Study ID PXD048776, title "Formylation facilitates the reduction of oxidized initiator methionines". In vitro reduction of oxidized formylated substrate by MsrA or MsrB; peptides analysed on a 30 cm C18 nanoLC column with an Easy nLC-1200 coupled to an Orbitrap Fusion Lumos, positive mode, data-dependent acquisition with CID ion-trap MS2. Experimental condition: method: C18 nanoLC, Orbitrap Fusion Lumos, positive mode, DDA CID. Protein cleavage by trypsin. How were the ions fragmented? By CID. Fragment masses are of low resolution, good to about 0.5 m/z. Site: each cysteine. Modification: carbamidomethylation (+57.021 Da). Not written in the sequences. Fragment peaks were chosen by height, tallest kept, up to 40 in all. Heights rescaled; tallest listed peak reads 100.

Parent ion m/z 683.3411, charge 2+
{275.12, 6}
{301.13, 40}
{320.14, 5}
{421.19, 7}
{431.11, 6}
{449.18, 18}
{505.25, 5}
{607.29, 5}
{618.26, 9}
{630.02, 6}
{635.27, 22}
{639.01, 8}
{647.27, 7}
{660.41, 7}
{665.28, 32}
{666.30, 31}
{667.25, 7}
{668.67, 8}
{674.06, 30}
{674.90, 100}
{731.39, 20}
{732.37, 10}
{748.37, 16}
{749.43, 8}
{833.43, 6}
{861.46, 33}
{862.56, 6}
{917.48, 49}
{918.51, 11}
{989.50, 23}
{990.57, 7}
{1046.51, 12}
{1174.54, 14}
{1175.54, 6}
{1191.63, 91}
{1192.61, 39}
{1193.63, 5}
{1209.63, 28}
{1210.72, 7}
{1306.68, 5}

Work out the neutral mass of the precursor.
1364.668 Da. Working: subtract the proton mass 1.00728 from the m/z, then multiply by 2.

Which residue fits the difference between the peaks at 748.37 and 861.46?
It works out to 113.09, which fits leucine or isoleucine (L/I) (residue mass 113.08).

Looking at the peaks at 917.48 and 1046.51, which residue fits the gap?
The peaks are 129.03 apart, matching glutamate (E) with residue mass 129.04.

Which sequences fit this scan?
#1 RYEGEIIQSDR 0.99

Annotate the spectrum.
{"320.14": "b2", "421.19": "a3", "431.11": "b3-H2O", "449.18": "b3", "505.25": "y4", "607.29": "a5", "618.26": "y5 or b5-NH3", "635.27": "b5", "674.06": "prec-H2O²⁺", "731.39": "y6", "732.37": "y6+i", "748.37": "b6", "749.43": "b6+i", "833.43": "a7", "861.46": "b7", "862.56": "b7+i", "917.48": "y8", "918.51": "y8+i", "989.50": "b8", "990.57": "b8+i", "1046.51": "y9", "1174.54": "b10-NH3", "1175.54": "b10-NH3+i", "1191.63": "b10", "1192.61": "b10+i", "1209.63": "y10", "1210.72": "y10+i"}

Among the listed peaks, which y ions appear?
y4, y6, y8, y9 and y10.

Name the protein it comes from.
Lactaldehyde dehydrogenase (aldA, P25553), residues 121 to 131.

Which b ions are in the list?
b2, b3, b5, b6, b7, b8 and b10.

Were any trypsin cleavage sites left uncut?
1 skipped, after R1.